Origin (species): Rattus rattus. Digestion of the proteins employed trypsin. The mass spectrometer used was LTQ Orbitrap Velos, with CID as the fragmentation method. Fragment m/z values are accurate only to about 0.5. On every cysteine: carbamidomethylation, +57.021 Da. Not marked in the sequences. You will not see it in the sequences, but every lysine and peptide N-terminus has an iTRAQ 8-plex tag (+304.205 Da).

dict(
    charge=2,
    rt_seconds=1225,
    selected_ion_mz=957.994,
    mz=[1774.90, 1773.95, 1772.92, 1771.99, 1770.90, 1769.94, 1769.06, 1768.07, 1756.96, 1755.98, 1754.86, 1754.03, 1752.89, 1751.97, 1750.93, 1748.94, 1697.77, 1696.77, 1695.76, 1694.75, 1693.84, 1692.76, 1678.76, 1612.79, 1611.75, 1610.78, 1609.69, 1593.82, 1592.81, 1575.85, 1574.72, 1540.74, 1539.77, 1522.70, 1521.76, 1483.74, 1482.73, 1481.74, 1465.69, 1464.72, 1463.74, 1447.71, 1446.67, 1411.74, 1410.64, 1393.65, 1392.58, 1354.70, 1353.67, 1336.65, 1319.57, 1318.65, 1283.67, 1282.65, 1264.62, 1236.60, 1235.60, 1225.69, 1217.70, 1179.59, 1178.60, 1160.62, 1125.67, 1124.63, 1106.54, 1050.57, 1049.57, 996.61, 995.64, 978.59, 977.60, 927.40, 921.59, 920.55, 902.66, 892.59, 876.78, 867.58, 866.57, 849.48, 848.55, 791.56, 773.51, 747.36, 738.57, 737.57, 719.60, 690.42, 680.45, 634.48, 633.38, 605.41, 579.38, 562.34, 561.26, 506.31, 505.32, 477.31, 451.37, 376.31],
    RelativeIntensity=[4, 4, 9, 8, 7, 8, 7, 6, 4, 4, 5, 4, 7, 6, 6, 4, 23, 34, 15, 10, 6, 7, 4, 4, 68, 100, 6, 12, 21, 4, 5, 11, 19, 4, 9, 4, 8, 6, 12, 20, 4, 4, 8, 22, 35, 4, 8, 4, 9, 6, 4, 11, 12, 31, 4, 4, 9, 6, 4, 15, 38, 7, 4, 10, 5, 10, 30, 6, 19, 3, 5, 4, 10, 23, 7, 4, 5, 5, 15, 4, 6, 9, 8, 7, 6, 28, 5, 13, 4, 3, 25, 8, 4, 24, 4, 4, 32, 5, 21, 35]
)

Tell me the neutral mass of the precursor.
From (m/z − 1.00728) × 2 we get 1913.973 Da.

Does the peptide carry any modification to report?
No reportable modification.

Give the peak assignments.
376.31 = b1 | 451.37 = y1 | 477.31 = a2 | 505.32 = b2 | 506.31 = b2 iso1 | 562.34 = b3 | 579.38 = y2 | 605.41 = a4 | 633.38 = b4 | 634.48 = b4 iso1 | 680.45 = y3 | 690.42 = b5 | 737.57 = y4 | 738.57 = y4 iso1 | 773.51 = b6-18 | 791.56 = b6 | 848.55 = y5-18 | 866.57 = y5 | 867.58 = y5 iso1 | 892.59 = a7 | 920.55 = b7 | 921.59 = b7 iso1 | 977.60 = y6-18 | 995.64 = y6 | 996.61 = y6 iso1 | 1049.57 = b8 | 1050.57 = b8 iso1 | 1106.54 = y7-18 | 1124.63 = y7 | 1125.67 = y7 iso1 | 1160.62 = b9-18 | 1178.60 = b9 | 1179.59 = b9 iso1 | 1217.70 = b10-18 | 1225.69 = y8 | 1235.60 = b10 | 1236.60 = b10 iso1 | 1264.62 = y9-18 | 1282.65 = y9 | 1283.67 = y9 iso1 | 1318.65 = b11-18 | 1319.57 = b11-18 iso1 | 1353.67 = y10 | 1354.70 = y10 iso1 | 1410.64 = y11 | 1411.74 = y11 iso1 | 1446.67 = b12-18 | 1464.72 = b12 | 1465.69 = b12 iso1 | 1521.76 = y12-18 | 1539.77 = y12 | 1540.74 = y12 iso1

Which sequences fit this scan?
AEGAGTEEEGTQK, confident, 99%

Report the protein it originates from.
Brain acid soluble protein 1 (Basp1, Q05175, Rattus norvegicus), residues 26 to 38.